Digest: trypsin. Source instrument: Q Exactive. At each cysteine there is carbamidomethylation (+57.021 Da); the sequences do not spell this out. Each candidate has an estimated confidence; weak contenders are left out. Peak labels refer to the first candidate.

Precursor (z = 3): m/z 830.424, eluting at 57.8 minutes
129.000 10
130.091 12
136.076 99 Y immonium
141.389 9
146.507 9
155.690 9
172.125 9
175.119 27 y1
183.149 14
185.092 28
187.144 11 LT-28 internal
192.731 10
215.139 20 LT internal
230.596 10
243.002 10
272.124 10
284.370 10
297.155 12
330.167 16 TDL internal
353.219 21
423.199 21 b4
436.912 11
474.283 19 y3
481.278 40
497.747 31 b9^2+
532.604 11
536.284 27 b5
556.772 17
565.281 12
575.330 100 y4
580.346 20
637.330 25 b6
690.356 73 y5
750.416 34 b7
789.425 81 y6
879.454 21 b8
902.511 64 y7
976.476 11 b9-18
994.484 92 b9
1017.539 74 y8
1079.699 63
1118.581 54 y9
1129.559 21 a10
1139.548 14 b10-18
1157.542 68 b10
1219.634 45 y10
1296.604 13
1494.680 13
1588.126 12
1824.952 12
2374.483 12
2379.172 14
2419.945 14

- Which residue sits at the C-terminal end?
  That is arginine (R).

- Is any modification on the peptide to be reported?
  No, nothing to report.

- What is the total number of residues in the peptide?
  21 residues long.

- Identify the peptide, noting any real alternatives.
  IGDHLTLEDYLTTDLVDTWLR
Assignment confidence: 99%

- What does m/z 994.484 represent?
  The peak at m/z 994.484 belongs to b9, i.e. the first 9 residues (IGDHLTLED), charge 1+.